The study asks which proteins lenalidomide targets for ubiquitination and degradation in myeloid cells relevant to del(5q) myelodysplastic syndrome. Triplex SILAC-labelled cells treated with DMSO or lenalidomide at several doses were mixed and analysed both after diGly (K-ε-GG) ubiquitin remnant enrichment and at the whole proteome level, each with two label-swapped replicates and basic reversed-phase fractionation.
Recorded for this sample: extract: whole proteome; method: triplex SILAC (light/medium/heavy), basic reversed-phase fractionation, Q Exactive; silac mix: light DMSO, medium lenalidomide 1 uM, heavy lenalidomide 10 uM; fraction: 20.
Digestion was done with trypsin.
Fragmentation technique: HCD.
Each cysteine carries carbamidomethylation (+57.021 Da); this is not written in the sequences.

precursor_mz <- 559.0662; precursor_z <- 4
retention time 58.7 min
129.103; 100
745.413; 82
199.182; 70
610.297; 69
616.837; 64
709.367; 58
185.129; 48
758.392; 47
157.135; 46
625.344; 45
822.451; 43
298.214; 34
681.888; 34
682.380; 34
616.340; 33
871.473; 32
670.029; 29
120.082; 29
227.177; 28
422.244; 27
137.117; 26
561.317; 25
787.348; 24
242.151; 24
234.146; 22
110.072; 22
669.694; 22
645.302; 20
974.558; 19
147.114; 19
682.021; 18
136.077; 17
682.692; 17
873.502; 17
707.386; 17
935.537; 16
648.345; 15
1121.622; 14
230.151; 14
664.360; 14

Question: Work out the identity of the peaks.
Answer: 147.114 [y1] | 234.146 [y2] | 745.413 [y7] | 873.502 [y8] | 974.558 [y9] | 1121.622 [y10] | 561.317 [y10 2+] | 625.344 [y11 2+] | 681.888 [y12 2+] | 669.694 [y17 3+] | 707.386 [y18 3+] | 227.177 [b2] | 758.392 [b6] | 871.473 [b7] | 129.103 [y1-H2O] | 616.340 [y11-H2O 2+] | 616.837 [y11-NH3 2+] | 199.182 [a2] | 230.151 [int(TK)] | 242.151 [int(IQ)] | 120.082 [imm. F] | 670.029 [y17 3+ iso1]

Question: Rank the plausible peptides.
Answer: LIKECNIIQFTKPAETLSK, 0.99

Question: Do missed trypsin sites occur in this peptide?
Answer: The count is 1, after K3.